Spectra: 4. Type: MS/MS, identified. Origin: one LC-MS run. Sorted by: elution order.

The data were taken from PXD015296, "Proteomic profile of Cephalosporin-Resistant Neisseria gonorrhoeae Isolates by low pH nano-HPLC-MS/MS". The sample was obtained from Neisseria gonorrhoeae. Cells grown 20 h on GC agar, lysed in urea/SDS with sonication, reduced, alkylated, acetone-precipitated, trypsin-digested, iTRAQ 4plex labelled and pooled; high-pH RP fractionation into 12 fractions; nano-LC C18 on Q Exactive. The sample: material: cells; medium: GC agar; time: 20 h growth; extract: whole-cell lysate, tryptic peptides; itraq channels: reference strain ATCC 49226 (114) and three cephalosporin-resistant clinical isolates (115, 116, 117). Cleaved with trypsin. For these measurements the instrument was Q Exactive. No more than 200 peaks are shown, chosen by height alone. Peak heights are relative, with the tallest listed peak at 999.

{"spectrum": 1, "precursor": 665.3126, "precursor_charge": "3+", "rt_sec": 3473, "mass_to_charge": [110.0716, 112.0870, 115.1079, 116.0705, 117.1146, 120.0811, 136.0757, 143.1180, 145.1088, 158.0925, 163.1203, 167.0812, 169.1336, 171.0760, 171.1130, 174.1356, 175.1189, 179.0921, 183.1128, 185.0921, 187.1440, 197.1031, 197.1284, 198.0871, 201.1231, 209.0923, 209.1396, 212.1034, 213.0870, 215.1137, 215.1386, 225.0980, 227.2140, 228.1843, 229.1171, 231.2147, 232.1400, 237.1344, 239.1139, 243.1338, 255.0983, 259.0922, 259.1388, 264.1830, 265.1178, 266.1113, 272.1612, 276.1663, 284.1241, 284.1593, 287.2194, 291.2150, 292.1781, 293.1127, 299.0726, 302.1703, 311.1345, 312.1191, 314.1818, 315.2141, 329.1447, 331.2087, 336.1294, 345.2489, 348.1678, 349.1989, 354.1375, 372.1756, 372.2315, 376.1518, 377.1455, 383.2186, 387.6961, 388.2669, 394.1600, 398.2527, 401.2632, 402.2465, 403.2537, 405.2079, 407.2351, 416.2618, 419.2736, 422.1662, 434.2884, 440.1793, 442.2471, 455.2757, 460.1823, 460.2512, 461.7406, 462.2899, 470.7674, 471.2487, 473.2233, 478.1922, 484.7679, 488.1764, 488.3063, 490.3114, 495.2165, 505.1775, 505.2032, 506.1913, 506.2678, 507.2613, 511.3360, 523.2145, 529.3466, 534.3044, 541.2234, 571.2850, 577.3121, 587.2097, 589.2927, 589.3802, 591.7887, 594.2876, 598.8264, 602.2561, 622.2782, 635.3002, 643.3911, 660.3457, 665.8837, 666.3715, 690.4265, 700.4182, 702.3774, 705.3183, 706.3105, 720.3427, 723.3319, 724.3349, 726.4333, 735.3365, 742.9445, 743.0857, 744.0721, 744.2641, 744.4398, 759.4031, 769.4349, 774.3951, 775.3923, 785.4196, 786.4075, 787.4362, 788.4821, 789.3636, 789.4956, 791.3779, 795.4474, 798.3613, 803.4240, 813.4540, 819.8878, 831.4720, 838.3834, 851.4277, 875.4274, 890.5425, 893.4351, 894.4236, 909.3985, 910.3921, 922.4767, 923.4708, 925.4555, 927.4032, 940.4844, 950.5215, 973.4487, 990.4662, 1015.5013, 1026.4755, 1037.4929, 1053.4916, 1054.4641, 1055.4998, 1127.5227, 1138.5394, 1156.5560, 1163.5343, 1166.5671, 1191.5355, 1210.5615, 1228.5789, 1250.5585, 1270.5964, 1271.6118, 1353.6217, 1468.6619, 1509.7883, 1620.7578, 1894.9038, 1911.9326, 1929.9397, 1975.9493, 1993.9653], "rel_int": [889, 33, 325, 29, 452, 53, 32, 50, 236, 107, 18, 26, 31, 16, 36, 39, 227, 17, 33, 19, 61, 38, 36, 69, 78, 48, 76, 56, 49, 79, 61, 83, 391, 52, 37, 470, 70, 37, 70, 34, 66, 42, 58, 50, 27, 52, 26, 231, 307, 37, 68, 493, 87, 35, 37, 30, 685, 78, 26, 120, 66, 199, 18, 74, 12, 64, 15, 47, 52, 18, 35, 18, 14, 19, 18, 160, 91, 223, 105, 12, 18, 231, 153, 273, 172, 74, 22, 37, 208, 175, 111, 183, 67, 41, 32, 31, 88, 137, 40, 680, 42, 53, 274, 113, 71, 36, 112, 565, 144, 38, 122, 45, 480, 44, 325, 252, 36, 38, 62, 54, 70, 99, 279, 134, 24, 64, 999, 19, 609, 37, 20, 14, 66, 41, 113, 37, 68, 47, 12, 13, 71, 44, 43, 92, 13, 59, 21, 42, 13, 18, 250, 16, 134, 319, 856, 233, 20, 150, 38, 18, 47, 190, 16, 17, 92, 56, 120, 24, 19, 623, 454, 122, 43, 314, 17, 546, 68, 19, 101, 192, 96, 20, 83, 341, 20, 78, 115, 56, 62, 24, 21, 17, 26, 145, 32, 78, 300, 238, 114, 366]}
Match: (itraq4)-FGIDM(ox)NTDHTLEEVGR (prob. 90%)
Calculated monoisotopic mass: 1992.9333 Da; Order not fixed by the main ion series: I3-D4, T7-D8
Labelled peaks:
110.0716  imm. H
112.0870  imm. R-NH3
115.1079  tag reporter
117.1146  tag reporter
120.0811  imm. F
145.1088  whole tag
158.0925  y1-NH3
175.1189  y1
215.1137  y2-NH3
232.1400  y2
264.1830  a1
292.1781  b1
314.1818  y3-NH3
331.2087  y3
349.1989  b2
372.1756  internal LEE
376.1518  internal IDM(ox)
434.2884  a3
460.2512  y4
461.7406  y8-H2O^2
473.2233  internal TLEE
571.2850  y5-H2O
577.3121  b4
589.2927  y5
660.3457  b5-CH4SO
702.3774  y6
774.3951  b6-CH4SO
775.3923  b6-CH4SO+i
785.4196  y7-H2O
786.4075  y7-NH3
803.4240  y7
838.3834  b6
922.4767  y8-H2O
940.4844  y8
990.4662  b8-CH4SO
1037.4929  y9-H2O
1054.4641  b8
1127.5227  b9-CH4SO
1138.5394  y10-H2O
1156.5560  y10
1228.5789  b10-CH4SO
1270.5964  y11
1468.6619  y13-CH4SO
Probably co-isolated: (itraq4)-GITINTSHVEYETETR (3+), giving y2 276.1663, b2 315.2141, y3 405.2079, b3 416.2618, b4 529.3466, y5 635.3002, b5 643.3911, b6 744.4398, y6 798.3613, b7 831.4720, y7 927.4032, y8 1026.4755, y9 1163.5343, y10 1250.5585

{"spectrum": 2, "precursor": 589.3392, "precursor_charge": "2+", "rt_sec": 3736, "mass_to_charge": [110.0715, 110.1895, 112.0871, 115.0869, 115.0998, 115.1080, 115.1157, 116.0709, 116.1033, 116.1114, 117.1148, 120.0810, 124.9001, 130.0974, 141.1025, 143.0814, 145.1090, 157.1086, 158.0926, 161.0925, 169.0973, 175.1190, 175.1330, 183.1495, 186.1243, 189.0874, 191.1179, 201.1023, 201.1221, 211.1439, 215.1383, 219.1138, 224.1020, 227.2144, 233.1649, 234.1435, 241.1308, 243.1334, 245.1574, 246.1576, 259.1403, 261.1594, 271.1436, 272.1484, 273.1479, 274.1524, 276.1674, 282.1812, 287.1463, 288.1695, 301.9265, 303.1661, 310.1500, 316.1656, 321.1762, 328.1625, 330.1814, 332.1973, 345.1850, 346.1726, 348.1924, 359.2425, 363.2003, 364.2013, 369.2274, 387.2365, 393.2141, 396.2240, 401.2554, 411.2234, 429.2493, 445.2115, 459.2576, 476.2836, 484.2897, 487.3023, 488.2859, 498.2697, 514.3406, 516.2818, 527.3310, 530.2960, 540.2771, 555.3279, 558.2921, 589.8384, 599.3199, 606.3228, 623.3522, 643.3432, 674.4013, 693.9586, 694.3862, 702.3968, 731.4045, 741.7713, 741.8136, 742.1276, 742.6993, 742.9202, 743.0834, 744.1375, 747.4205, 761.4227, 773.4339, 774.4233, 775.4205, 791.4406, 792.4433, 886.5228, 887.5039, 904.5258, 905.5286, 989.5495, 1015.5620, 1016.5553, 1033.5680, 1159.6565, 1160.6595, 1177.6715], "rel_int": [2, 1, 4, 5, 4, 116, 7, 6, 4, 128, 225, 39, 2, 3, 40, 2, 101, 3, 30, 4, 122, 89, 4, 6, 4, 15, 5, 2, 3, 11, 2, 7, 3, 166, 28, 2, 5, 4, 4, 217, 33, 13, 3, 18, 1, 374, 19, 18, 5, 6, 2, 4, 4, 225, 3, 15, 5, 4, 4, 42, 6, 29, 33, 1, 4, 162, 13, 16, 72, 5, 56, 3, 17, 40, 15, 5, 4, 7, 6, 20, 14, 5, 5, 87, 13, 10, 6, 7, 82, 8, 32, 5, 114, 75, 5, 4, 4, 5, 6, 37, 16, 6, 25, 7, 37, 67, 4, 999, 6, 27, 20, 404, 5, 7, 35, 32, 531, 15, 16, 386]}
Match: (itraq4)-ELPAFISTR (prob. 99%)
Calculated monoisotopic mass: 1176.6625 Da; Order not fixed by the main ion series: none
Labelled peaks:
112.0871  imm. R-NH3
115.1080  tag reporter
115.1157  tag reporter
116.1033  tag reporter
116.1114  tag reporter
117.1148  tag reporter
120.0810  imm. F
141.1025  internal PA-CO
145.1090  whole tag
157.1086  y1-H2O
158.0926  y1-NH3
161.0925  internal ST-CO
169.0973  internal PA
175.1190  y1
183.1495  internal LP-CO
189.0874  internal ST
191.1179  internal AF-CO
201.1221  internal IS
211.1439  internal LP
219.1138  internal AF
233.1649  internal FI-CO
246.1576  a1
259.1403  y2-NH3
261.1594  internal FI
274.1524  b1
276.1674  y2
282.1812  internal LPA
316.1656  internal PAF
330.1814  internal FIS-H2O
332.1973  internal AFI
345.1850  y3-H2O
346.1726  y3-NH3
348.1924  internal FIS
359.2425  a2
363.2003  y3
364.2013  y3+i
369.2274  b2-H2O
387.2365  b2
396.2240  y7^2
429.2493  internal LPAF
459.2576  y4-NH3
476.2836  y4
484.2897  b3
516.2818  internal PAFIS
527.3310  a4
555.3279  b4
606.3228  y5-NH3
623.3522  y5
674.4013  a5
694.3862  y6
702.3968  b5
773.4339  y7-H2O
774.4233  y7-NH3
775.4205  y7-NH3+i
791.4406  y7
792.4433  y7+i
886.5228  y8-H2O
887.5039  y8-NH3
904.5258  y8
905.5286  y8+i
1177.6715  p

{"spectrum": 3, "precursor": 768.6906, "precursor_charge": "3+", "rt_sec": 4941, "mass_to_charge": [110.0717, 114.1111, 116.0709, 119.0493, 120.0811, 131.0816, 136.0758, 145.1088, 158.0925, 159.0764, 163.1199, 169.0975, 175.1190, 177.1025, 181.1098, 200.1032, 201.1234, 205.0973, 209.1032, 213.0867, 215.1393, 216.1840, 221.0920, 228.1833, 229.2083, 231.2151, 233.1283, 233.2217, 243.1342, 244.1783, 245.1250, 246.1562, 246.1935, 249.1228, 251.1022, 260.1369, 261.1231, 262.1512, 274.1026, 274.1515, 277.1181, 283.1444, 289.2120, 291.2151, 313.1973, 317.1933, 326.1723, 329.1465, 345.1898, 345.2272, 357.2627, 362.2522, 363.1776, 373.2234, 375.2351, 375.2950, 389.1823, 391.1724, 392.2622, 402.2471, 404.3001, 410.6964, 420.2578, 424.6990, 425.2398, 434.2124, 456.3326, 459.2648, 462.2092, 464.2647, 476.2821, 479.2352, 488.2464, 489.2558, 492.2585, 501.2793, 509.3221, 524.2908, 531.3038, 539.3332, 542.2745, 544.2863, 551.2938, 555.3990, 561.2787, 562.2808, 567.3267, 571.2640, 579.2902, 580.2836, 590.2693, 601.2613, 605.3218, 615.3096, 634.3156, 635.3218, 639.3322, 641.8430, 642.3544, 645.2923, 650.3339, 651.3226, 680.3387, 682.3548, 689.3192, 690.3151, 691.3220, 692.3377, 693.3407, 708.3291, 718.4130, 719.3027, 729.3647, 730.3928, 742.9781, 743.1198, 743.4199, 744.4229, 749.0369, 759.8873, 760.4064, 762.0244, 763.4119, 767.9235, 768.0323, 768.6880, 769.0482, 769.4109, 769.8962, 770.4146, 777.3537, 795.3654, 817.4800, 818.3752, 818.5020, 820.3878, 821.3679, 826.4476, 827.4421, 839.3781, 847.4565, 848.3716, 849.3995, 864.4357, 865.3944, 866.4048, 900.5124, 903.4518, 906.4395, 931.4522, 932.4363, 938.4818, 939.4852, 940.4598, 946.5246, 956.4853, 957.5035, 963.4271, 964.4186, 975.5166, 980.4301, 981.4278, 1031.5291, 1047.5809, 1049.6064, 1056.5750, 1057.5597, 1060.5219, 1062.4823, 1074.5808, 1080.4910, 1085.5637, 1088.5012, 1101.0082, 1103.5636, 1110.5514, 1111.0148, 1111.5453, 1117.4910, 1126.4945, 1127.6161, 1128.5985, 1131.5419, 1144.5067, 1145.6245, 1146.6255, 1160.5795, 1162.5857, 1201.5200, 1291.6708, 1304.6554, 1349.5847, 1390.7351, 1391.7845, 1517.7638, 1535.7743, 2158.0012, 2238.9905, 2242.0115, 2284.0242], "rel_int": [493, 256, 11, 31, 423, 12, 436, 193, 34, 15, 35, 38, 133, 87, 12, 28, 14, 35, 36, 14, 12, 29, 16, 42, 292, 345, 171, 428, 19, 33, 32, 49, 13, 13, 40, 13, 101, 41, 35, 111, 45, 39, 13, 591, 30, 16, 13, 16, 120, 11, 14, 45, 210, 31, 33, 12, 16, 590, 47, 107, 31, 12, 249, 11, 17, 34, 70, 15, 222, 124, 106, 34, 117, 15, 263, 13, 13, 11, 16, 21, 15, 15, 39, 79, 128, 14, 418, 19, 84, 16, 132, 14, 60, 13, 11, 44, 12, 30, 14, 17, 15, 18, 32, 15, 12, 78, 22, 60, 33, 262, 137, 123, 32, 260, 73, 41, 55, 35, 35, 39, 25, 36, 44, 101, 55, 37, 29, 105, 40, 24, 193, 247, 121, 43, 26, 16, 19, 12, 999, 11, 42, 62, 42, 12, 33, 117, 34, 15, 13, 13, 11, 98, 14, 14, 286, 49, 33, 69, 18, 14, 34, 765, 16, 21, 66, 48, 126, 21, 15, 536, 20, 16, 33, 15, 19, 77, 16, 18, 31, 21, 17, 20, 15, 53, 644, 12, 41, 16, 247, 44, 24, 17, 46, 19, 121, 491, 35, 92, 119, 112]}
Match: (itraq4)-EAFSESADYGFEPYFEK(itraq4) (prob. 99%)
Calculated monoisotopic mass: 2303.0514 Da; Order not fixed by the main ion series: none
Labelled peaks:
114.1111  tag reporter
120.0811  imm. F
131.0816  internal SA-CO
136.0758  imm. Y
145.1088  whole tag
159.0764  internal SA
177.1025  internal GF-CO
205.0973  internal GF
221.0920  internal YG
233.1283  internal PY-CO
246.1562  a1
249.1228  internal FE-CO
261.1231  internal PY
274.1026  internal SAD
274.1515  b1
277.1181  internal FE
291.2151  y1
317.1933  a2
345.1898  b2
402.2471  y2-H2O
420.2578  y2
464.2647  a3
492.2585  b3
551.2938  a4
561.2787  b4-H2O
562.2808  b4-H2O+i
567.3267  y3
579.2902  b4
680.3387  a5
690.3151  b5-H2O
691.3220  b5-H2O+i
708.3291  b5
730.3928  y4
768.6880  p^3
777.3537  b6-H2O
795.3654  b6
827.4421  y5
866.4048  b7
938.4818  y6-H2O
939.4852  y6-H2O+i
956.4853  y6
963.4271  b8-H2O
981.4278  b8
1103.5636  y7
1160.5795  y8
1201.5200  b10
Probably co-isolated: (itraq4)-VEDFGVGFFTK(itraq4) (2+), giving b2 373.2234, y2 392.2622, b3 488.2464, y3 539.3332, b5 692.3377, y5 743.4199

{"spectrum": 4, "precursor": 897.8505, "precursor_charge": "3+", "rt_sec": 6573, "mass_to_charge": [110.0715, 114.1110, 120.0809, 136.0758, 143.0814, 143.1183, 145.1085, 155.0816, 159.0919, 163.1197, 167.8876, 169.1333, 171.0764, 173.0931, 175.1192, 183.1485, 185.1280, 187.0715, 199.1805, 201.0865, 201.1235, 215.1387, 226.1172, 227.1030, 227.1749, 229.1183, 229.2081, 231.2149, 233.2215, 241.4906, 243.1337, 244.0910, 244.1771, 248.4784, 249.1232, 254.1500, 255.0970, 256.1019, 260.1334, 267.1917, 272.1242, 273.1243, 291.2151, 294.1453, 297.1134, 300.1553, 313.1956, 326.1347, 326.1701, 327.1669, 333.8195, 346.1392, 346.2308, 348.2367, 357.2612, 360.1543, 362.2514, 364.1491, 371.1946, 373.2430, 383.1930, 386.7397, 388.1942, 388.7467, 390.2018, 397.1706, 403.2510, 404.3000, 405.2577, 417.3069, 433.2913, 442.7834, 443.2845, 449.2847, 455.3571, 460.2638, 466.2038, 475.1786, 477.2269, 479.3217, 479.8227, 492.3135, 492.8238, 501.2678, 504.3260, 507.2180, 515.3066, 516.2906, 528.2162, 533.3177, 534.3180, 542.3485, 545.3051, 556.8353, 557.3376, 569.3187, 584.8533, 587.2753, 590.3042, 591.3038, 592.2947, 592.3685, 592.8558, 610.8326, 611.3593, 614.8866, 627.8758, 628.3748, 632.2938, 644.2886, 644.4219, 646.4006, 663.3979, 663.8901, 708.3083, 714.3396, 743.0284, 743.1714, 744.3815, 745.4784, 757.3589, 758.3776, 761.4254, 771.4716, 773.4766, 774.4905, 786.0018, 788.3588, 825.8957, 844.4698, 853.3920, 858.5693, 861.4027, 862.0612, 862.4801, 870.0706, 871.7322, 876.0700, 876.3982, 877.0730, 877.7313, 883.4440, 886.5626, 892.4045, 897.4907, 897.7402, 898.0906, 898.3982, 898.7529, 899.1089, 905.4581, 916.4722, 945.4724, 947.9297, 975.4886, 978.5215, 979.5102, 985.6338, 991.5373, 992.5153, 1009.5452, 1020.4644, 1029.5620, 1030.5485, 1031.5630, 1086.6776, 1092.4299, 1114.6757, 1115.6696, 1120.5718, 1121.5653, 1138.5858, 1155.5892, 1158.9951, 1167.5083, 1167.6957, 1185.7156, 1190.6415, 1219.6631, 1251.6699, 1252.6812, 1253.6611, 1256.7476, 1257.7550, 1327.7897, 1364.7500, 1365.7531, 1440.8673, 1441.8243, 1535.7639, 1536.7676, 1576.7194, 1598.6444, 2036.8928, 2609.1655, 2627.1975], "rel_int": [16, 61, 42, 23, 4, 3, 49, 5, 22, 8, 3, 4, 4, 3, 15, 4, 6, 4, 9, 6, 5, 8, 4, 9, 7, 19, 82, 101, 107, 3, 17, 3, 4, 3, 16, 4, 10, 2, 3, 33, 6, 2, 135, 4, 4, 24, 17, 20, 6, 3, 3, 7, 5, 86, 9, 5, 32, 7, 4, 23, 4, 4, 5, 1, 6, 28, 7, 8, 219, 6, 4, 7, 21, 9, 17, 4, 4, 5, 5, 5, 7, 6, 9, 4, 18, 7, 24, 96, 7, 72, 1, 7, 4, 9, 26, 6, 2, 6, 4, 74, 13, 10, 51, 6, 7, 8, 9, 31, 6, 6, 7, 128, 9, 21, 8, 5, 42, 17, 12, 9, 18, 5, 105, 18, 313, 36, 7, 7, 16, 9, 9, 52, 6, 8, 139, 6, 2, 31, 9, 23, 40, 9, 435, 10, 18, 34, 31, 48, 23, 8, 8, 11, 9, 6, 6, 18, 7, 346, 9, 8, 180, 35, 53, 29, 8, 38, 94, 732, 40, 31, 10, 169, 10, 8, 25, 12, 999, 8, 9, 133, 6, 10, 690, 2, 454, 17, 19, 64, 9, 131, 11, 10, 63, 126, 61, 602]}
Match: (itraq4)-K(itraq4)LGGEIVEAAAILEFTDLQGGK(itraq4) (prob. 99%)
Calculated monoisotopic mass: 2690.5220 Da; Order not fixed by the main ion series: L2-E5
Labelled peaks:
114.1110  tag reporter
120.0809  imm. F
143.0814  internal AA
145.1085  whole tag
173.0931  internal EA-CO
185.1280  internal AI
187.0715  internal GE
199.1805  internal IL-CO
201.0865  internal EA
201.1235  internal VE-CO
215.1387  internal EI-CO
227.1749  internal IL
229.1183  internal VE
243.1337  internal EI
244.0910  internal GGE
249.1232  internal FT
272.1242  internal EAA
291.2151  y1
300.1553  internal GEI
346.1392  internal FTD-H2O
348.2367  y2
364.1491  internal FTD
371.1946  internal VEAA
390.2018  internal LEF
405.2577  y3
417.3069  b1
515.3066  y4-H2O
516.2906  y4-NH3
533.3177  y4
534.3180  y4+i
646.4006  y5
745.4784  a5
761.4254  y6
773.4766  b5
844.4698  y7-H2O
858.5693  a6
862.4801  y7
886.5626  b6
985.6338  b7
991.5373  y8-H2O
992.5153  y8-NH3
1009.5452  y8
1086.6776  a8
1114.6757  b8
1115.6696  b8+i
1120.5718  y9-H2O
1121.5653  y9-H2O+i
1138.5858  y9
1167.6957  b9-H2O
1185.7156  b9
1251.6699  y10
1252.6812  y10+i
1256.7476  b10
1257.7550  b10+i
1327.7897  b11
1364.7500  y11
1365.7531  y11+i
1440.8673  b12